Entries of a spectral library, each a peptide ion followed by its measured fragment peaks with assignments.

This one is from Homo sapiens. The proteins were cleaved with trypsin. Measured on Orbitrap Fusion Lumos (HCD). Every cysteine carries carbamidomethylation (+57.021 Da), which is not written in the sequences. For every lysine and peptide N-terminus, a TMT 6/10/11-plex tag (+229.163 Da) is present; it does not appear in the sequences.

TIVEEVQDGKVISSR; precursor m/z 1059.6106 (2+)
1917.213(7.4)
1575.862(19.9) y12+
1557.863(8.3) b10+
1317.769(16.3) y10+
1218.687(8.8) y9+
1143.613(59.2) b8+
1050.606(33.8) p-H2O++
1041.598(18.8)
1038.606(8.1)
982.563(8.6)
975.617(92.7) y7+
900.519(10.3) b6+
801.458(20.9) b5+
790.966(9.1)
672.419(15.7) b4+
588.491(8.7)
553.751(7.5)
543.370(25.3) b3+
488.309(15.2) y7++
444.302(23.2) b2+
416.310(8.1) a2+
331.218(27.7) b1+
290.460(6.7)
230.169(23.5) whole tag
194.310(5.8)
178.325(100.0)
175.118(9.9) y1+
170.300(5.8)
133.722(5.5)
117.731(17.2)
110.348(4.6)
ID confidence: confident

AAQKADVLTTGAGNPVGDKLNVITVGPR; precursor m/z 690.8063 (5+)
968.577(7.4)
933.041(11.6) y16++
904.533(10.0) y15++
879.001(26.6) b14++
856.503(11.3)
855.505(8.8) y8+
847.512(100.0) y14++
830.492(6.2)
821.980(30.6) b13++
798.986(22.1) y13++
793.470(20.0) b12++
757.951(28.2) b11++
749.451(78.6) y12++
748.945(13.4) b11-H2O++
741.459(9.1) y7+
729.440(9.6) b10++
720.938(12.7) y11++
720.435(10.0) b10-H2O++
678.917(25.8) b9++
669.912(21.3) b9-H2O++
663.427(24.7) y10++
642.393(16.4) y6+
628.392(56.0) b8++
614.395(7.8)
571.850(70.7) b7++
571.349(6.7)
565.342(12.7) y14+++
529.309(13.3) y5+
522.316(95.1) b6++
521.815(8.1)
499.632(8.9)
474.622(9.4)
429.284(8.6) b4++
329.192(6.3) y3+
312.166(6.5) y3-NH3+
277.118(6.4)
230.169(13.9) whole tag
178.323(14.2)
169.132(9.1)
120.080(6.1)
ID confidence: confident

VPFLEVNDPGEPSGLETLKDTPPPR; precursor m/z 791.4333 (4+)
1170.653(7.7)
1143.623(20.6) b8+
1125.588(6.4)
1028.594(5.8) b7+
1010.549(61.9) y17++
1002.565(5.0)
1002.051(6.7)
962.020(15.3) y16++
914.555(10.6) b6+
888.541(6.8)
868.990(100.0) y14++
859.986(6.2) y14-H2O++
820.464(12.5) y13++
815.486(67.9) b5+
787.480(5.4)
782.397(10.3)
776.948(10.8) y12++
694.940(11.8)
691.894(5.8) y10++
688.428(5.8)
686.444(32.7) b4+
674.368(6.8)
658.452(6.9) a4+
627.372(9.1) y9++
573.360(33.5) b3+
567.325(32.3) y5+
523.300(5.3)
487.256(5.9) int PFLE
466.278(22.1) y4+
376.276(5.0)
329.239(38.6) b1+
329.146(5.4) int VND
301.244(10.2) a1+
284.124(18.9) int PGE
256.129(5.9)
248.180(6.2)
230.170(17.0) whole tag
178.338(9.7)
178.318(11.1)
155.081(10.8) int PG
ID confidence: confident

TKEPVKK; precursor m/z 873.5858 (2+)
1591.049(100.0)
1590.044(67.1)
1589.041(36.6)
1574.019(9.0)
1517.009(21.1)
1435.943(8.6)
1415.949(10.2) y6+
1388.904(6.6)
1370.897(8.4) b6+
1058.700(17.4) y5+
1013.642(14.8) b5+
985.650(8.5) a5+
929.658(71.8) y4+
864.586(37.3) p-H2O++
856.462(26.2)
855.473(10.0)
851.580(21.7)
831.463(11.1)
827.438(16.7)
817.522(50.1) b3+
813.452(17.0)
796.032(36.1)
795.528(23.3)
795.028(11.7)
789.527(16.6) a3+
787.519(10.6)
733.536(19.5) y2+
717.381(26.5)
708.486(14.8) y6++
694.961(18.0)
688.481(17.9) b2+
685.955(22.1) b6++
672.422(7.0)
465.336(11.4) y4++
376.278(17.0) y1+
331.220(12.3) b1+
230.171(64.2) whole tag
178.331(21.3)
157.133(8.7)
156.124(15.6)
ID confidence: confident

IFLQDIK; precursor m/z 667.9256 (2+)
1179.727(60.2)
1178.718(41.3)
1177.719(19.8)
1162.697(6.6)
1105.679(15.7)
992.598(63.8) y6+
977.576(6.0)
959.578(16.2) b6+
893.952(11.8)
893.448(5.9)
846.493(79.4) b5+
845.925(5.9)
845.528(20.7) y5+
784.513(6.5)
756.520(6.7)
732.446(27.2) y4+
731.465(16.9) b4+
715.415(5.0) y4-NH3+
671.430(26.6)
659.414(7.7) p-NH3++
653.419(4.6)
614.406(8.4)
604.388(23.5) y3+
603.407(23.1) b3+
527.376(7.9)
490.324(40.7) b2+
489.360(77.9) y2+
462.329(5.7) a2+
443.217(9.9)
428.308(8.6)
376.276(43.2) y1+
343.255(56.0) b1+
329.239(8.6)
315.260(39.1) a1+
230.170(100.0) whole tag
186.153(4.6)
178.325(21.3)
175.119(6.2)
173.149(6.8)
120.081(5.3) immonium F
ID confidence: confident